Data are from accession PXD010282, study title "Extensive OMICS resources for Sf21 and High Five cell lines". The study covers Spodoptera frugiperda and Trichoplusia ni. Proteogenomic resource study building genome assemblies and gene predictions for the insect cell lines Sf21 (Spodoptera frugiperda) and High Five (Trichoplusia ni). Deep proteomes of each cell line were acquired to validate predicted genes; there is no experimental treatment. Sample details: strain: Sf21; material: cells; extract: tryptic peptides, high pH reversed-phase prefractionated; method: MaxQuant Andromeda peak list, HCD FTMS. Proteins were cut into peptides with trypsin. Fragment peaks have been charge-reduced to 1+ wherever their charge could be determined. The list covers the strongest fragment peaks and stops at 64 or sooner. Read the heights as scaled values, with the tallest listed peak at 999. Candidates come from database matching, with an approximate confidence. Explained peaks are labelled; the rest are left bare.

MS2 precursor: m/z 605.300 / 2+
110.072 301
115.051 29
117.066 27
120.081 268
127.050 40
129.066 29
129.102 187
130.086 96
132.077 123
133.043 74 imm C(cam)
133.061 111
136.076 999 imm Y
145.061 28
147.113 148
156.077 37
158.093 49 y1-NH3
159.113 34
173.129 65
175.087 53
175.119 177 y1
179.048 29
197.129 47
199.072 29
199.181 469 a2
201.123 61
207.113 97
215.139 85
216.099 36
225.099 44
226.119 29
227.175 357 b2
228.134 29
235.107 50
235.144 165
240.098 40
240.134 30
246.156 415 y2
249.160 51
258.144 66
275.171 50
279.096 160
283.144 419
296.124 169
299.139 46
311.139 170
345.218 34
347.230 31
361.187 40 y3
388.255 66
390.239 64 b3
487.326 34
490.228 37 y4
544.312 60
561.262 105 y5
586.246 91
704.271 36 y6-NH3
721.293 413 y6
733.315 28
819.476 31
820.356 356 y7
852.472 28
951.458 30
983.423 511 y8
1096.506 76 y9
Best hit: ILYVC[Carbamidomethyl]AEDAR
Confidence in the match: very high, 99%
Modifications: carbamidomethylation on C5
Calculated mass: 1208.5860 Da
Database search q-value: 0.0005